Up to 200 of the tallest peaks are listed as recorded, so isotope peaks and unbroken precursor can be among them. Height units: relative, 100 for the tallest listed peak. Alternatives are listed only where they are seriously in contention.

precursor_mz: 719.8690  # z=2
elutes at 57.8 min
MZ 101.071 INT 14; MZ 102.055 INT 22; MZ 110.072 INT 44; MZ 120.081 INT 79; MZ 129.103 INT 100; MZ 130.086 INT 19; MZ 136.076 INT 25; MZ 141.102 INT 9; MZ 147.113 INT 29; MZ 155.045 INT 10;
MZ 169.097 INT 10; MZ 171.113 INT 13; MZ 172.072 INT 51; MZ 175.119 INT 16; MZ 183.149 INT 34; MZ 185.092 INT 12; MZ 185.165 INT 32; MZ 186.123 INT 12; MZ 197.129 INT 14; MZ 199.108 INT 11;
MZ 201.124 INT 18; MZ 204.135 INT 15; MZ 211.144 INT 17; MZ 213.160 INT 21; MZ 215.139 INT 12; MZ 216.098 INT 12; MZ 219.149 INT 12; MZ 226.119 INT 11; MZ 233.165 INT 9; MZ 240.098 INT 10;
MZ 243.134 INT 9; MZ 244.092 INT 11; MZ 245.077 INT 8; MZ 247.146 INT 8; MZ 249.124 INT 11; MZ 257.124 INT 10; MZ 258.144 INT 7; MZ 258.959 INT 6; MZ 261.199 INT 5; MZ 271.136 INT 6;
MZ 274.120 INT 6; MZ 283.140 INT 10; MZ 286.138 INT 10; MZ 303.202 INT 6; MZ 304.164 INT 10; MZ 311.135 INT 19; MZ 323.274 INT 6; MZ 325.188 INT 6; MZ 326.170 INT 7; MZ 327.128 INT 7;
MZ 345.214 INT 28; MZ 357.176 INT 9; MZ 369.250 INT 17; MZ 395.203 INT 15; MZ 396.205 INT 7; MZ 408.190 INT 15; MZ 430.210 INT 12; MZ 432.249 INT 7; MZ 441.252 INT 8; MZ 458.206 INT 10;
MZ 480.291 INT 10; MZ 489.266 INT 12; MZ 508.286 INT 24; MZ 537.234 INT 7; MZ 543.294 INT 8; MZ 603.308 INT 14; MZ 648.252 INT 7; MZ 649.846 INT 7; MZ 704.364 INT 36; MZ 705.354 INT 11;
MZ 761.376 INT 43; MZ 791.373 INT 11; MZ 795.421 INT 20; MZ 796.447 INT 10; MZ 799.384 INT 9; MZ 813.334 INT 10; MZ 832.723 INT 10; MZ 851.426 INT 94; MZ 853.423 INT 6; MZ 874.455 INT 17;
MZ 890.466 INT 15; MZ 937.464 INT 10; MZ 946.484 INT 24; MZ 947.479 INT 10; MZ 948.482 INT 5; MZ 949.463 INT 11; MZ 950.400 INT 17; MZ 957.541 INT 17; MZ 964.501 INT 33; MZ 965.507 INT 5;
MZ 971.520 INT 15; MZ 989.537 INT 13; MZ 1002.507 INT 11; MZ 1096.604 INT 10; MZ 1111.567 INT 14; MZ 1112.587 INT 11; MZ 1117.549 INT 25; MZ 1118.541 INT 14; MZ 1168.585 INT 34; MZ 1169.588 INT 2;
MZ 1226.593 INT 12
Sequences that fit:
#1 GNVGFIFTNGD(cam)LK, probability 70%
#2 none of these, probability 30%
Assignments: 120.081 is Imm-F | 129.103 is y1-H2O | 130.086 is y1-NH3 | 147.113 is y1 | 155.045 is b2-NH3 | 172.072 is b2 | 271.136 is b3 | 304.164 is internal VGF | 311.135 is b4-NH3 | 432.249 is y3 | 458.206 is b5-NH3 | 489.266 is y4 | 603.308 is y5 | 704.364 is y6 | 851.426 is y7 | 946.484 is y8-H2O | 947.479 is y8-H2O 13C | 948.482 is y8-H2O 13C2 | 964.501 is y8 | 965.507 is y8 13C | 1111.567 is y9 | 1168.585 is y10 | 1169.588 is y10 13C

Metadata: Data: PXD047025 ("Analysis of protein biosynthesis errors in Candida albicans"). Sample species: Candida albicans. The sample: strain: T0; genotype: wild type; material: cells; medium: YPD; time: exponential phase (OD 1.0-1.5). Proteins were subjected to digestion with trypsin. Instrument: Q Exactive.